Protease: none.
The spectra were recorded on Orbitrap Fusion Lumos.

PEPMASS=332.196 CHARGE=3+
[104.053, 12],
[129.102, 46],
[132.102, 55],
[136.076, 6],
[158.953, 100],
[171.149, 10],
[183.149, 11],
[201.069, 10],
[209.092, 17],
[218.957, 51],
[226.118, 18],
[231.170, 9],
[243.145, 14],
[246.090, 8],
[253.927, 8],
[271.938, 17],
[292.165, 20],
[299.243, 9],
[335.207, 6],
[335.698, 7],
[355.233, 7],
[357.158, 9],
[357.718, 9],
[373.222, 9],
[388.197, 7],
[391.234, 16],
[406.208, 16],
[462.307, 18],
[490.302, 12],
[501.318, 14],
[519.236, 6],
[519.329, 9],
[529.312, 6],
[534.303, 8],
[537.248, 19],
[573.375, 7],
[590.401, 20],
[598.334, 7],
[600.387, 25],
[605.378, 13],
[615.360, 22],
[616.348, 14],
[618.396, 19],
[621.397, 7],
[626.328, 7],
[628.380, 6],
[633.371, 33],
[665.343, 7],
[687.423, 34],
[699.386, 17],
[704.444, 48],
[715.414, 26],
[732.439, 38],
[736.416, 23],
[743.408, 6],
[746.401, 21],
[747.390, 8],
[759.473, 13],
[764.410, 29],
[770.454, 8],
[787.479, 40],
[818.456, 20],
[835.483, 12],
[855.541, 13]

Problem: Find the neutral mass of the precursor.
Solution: The calculation (m/z − 1.00728) × 3 returns 993.566 Da.

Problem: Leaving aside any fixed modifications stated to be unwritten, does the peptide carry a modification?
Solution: No modifications to list.

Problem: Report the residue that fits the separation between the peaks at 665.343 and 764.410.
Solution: A gap of 99.067 fits valine (V), residue mass 99.068.

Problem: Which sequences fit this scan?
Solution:
#1 MNKYKVVL (99%)

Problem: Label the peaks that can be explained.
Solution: {"132.102": "y_1", "764.410": "b_6", "736.416": "a_6", "746.401": "b_6-H2O", "537.248": "b_4", "104.053": "imm. M", "357.158": "b_3-NH3", "231.170": "y_2", "246.090": "b_2", "747.390": "b_6-NH3", "621.397": "y_5", "665.343": "b_5", "519.236": "b_4-H2O", "136.076": "imm. Y"}

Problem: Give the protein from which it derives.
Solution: BOS complex subunit NOMO1 (NOMO1, Q15155), residues 426 to 433; number of other genes with the same peptide: 2.

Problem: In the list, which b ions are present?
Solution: b2, b4, b5 and b6.

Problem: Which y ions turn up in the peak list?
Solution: y1, y2 and y5.

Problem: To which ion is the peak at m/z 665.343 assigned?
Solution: m/z 665.343 corresponds to b_5, i.e. the first 5 residues (MNKYK), charge 1+.